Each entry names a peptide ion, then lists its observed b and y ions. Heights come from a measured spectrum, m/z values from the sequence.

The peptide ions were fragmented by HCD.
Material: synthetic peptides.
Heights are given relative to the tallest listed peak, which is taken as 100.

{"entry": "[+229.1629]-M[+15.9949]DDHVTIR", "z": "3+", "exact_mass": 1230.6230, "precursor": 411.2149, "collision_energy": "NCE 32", "mzs": [389.251, 488.319, 175.119, 370.706, 313.193, 607.260, 372.663, 288.203, 492.233, 744.318, 625.378, 422.197, 472.721], "intensities": [100, 79, 37, 22, 21, 21, 20, 8, 8, 6, 5, 3, 2], "ann": ["y3", "y4", "y1", "y6++", "y5++", "b3", "b4++", "y2", "b2", "b4", "y5", "b5++", "b6++"]}

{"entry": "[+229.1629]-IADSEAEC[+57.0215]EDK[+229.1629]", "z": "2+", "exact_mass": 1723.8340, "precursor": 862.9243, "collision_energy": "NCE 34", "mzs": [376.276, 529.318, 343.254, 1196.530, 745.393, 414.291, 780.376, 491.303, 1349.573, 1382.594, 945.473, 980.456, 816.430, 909.419, 616.350, 620.345, 1311.557, 1109.498, 1105.503, 1234.546], "intensities": [100, 92, 48, 37, 27, 24, 23, 21, 20, 19, 18, 17, 14, 12, 11, 9, 9, 6, 4, 4], "ann": ["y1", "b3", "b1", "y8", "b5", "b2", "y4", "y2", "b10", "y10", "b7", "y6", "b6", "y5", "b4", "y3", "y9", "y7", "b8", "b9"]}

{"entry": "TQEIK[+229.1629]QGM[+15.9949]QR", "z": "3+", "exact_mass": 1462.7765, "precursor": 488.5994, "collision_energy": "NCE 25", "mzs": [617.842, 496.779, 230.114, 553.321, 359.156, 507.234, 635.293, 415.253, 472.240, 681.872, 479.282, 175.119, 303.178, 318.150, 450.213], "intensities": [100, 39, 32, 29, 14, 14, 14, 8, 5, 5, 3, 2, 2, 1, 1], "ann": ["y8++", "y6++", "b2", "y7++", "b3", "y4", "y5", "b5++", "b4", "y9++", "b6++", "y1", "y2", "y5++", "y3"]}

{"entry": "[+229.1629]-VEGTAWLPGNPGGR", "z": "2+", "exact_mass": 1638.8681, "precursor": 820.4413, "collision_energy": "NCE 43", "mzs": [687.387, 386.215, 654.332, 616.350, 329.239, 458.281, 873.467, 175.119, 515.303, 986.551, 767.416, 1182.601, 1311.644, 953.495, 557.279, 232.140, 500.258, 1024.532, 289.162], "intensities": [100, 66, 66, 58, 56, 42, 38, 35, 22, 13, 12, 12, 11, 9, 8, 7, 7, 7, 3], "ann": ["b5", "y4", "y7", "b4", "b1", "b2", "b6", "y1", "b3", "b7", "y8", "y12", "y13", "y9", "y6", "y2", "y5", "y10", "y3"]}

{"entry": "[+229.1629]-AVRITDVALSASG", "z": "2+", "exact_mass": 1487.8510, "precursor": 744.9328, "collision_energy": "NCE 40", "mzs": [443.271, 528.324, 163.071, 492.806, 885.536, 584.866, 628.382, 1055.641, 984.604, 301.207, 400.276, 234.108, 556.377, 663.901, 1168.725], "intensities": [100, 45, 24, 23, 19, 17, 12, 9, 6, 5, 5, 3, 3, 1, 1], "ann": ["b6++", "b8++", "y2", "b7++", "b6", "b9++", "b10++", "b8", "b7", "b1", "b2", "y3", "b3", "b11++", "b9"]}

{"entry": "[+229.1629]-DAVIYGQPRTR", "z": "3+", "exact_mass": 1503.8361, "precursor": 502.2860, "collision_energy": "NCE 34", "mzs": [515.303, 628.387, 580.830, 416.234, 175.119, 529.320, 265.164, 345.197, 439.236, 495.778, 357.704, 545.312, 665.869, 848.472, 276.167, 615.346, 714.401, 791.450, 877.464, 329.193, 976.530, 657.379, 990.548], "intensities": [100, 68, 42, 24, 23, 19, 17, 13, 12, 11, 9, 8, 8, 8, 7, 7, 7, 6, 5, 4, 3, 2, 2], "ann": ["b3", "b4", "y10++", "b2", "y1", "y4", "y4++", "b1", "y7++", "y8++", "y6++", "y9++", "b10++", "b6", "y2", "b9++", "y6", "b5", "y7", "y5++", "b7", "y5", "y8"]}

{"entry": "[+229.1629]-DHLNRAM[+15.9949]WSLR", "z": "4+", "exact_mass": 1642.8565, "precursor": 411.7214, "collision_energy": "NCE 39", "mzs": [345.197, 482.256, 175.119, 375.235, 241.632, 561.314, 288.203, 433.246, 289.166, 525.269, 355.195, 468.764, 581.811, 542.282, 595.340, 298.174, 312.845, 361.857, 635.322, 709.383, 779.387], "intensities": [100, 66, 50, 46, 22, 18, 17, 13, 12, 12, 8, 6, 5, 4, 4, 3, 2, 2, 2, 2, 1], "ann": ["b1", "b2", "y1", "y3", "b2++", "y4", "y2", "b5++", "b5+++", "y8++", "b4++", "b6++", "y9++", "b7++", "b3", "b3++", "b6+++", "b7+++", "b8++", "b4", "y6"]}

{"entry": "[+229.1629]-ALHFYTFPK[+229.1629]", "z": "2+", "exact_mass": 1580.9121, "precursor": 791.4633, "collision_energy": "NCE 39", "mzs": [473.328, 301.207, 414.291, 376.276, 551.350, 698.419, 721.445, 884.508, 1031.576, 1109.598, 620.397, 1168.635], "intensities": [100, 63, 61, 40, 35, 26, 17, 17, 17, 14, 13, 13], "ann": ["y2", "b1", "b2", "y1", "b3", "b4", "y4", "y5", "y6", "b7", "y3", "y7"]}

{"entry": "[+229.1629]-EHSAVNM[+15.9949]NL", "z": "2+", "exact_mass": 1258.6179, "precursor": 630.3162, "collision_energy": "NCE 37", "mzs": [434.230, 654.341, 327.674, 753.409, 377.208, 583.304, 507.747, 867.452, 496.272, 359.213, 246.145, 564.769, 393.180, 507.223, 132.102, 1014.488], "intensities": [100, 92, 67, 64, 41, 36, 35, 33, 32, 18, 8, 7, 6, 4, 2, 2], "ann": ["b6++", "b4", "b4++", "b5", "b5++", "b3", "b7++", "b6", "b2", "b1", "y2", "b8++", "y3", "y4", "y1", "b7"]}